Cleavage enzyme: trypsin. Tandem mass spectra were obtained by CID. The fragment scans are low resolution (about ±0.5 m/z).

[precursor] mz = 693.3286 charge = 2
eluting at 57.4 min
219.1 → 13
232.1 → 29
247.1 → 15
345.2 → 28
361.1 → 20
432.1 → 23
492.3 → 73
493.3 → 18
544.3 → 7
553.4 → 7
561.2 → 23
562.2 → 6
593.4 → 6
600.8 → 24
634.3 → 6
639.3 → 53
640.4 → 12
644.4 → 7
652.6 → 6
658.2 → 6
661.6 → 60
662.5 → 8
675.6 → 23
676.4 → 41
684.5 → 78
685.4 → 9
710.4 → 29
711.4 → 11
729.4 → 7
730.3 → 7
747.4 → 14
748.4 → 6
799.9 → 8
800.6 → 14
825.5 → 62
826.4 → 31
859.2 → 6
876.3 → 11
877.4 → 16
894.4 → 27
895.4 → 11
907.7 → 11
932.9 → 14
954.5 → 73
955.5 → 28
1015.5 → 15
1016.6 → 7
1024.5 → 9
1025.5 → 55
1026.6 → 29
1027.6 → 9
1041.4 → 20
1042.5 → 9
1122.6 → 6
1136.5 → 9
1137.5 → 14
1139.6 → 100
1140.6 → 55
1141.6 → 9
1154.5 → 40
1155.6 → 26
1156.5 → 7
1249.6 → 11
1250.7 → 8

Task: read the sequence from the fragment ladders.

A neutral mass of 1384.643 Da follows from the precursor at m/z 693.3286 with charge 2+.

y series read C-terminus first; origin at water plus a proton (19.018):
y2 232.1: +213.1 = possibly G + R, or N + V
y3 345.2: +113.1 = L/I
y4 492.3: +147.1 = F
y5 639.3: +147.0 = F
y6 710.4: +71.1 = A
y7 825.5: +115.1 = D
y8 954.5: +129.0 = E
y9 1025.5: +71.0 = A
y10 1139.6: +114.1 = N
MH+ minus the last y ion: 246.0 = possibly D + M, or F + V, or M(+15.99) + V

From the N-terminus, the b series, with one proton (1.007) as its origin:
b2 247.1: +246.1 = possibly D + M, or F + V, or M(+15.99) + V
b3 361.1: +114.0 = N
b4 432.1: +71.0 = A
b5 561.2: +129.1 = E
b6 676.4: +115.2 = D
b8 894.4: +218.0 = possibly A + F, or A + M(+15.99), or C + D, or M + S
b9 1041.4: +147.0 = F
b10 1154.5: +113.1 = L/I
The whole peptide (MH+ - H2O) lies 213.1 above the last b ion, matching possibly G + R, or N + V

What the steps support is [246.1 Da]NAEDAFFL[213.1 Da]; they leave the rest open. L stands for leucine or isoleucine, which have the same mass.

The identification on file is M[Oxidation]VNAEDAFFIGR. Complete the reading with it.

The gap of 246.1 is M[Oxidation]V, calculated 246.104.
The gap of 213.1 is GR, calculated 213.123.
The whole peptide comes to 1384.645 Da, against 1384.643 measured.

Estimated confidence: very high, 99%
Fragment assignments:
- 219.1: a2
- 232.1: y2
- 247.1: b2
- 345.2: y3
- 361.1: b3
- 432.1: b4
- 492.3: y4
- 493.3: y4 13C
- 544.3: b5-NH3
- 561.2: b5
- 562.2: b5 13C
- 639.3: y5
- 640.4: y5 13C
- 658.2: b6-H2O
- 676.4: b6
- 684.5: precursor-H2O++
- 710.4: y6
- 711.4: y6 13C
- 729.4: b7-H2O
- 730.3: b7-NH3
- 825.5: y7
- 826.4: y7 13C
- 876.3: b8-H2O
- 877.4: b8-NH3
- 894.4: b8
- 895.4: b8 13C
- 954.5: y8
- 955.5: y8 13C
- 1024.5: b9-NH3
- 1025.5: y9
- 1026.6: y9 13C
- 1041.4: b9
- 1042.5: b9 13C
- 1122.6: y10-NH3
- 1136.5: b10-H2O
- 1137.5: b10-NH3
- 1139.6: y10
- 1140.6: y10 13C
- 1154.5: b10
- 1155.6: b10 13C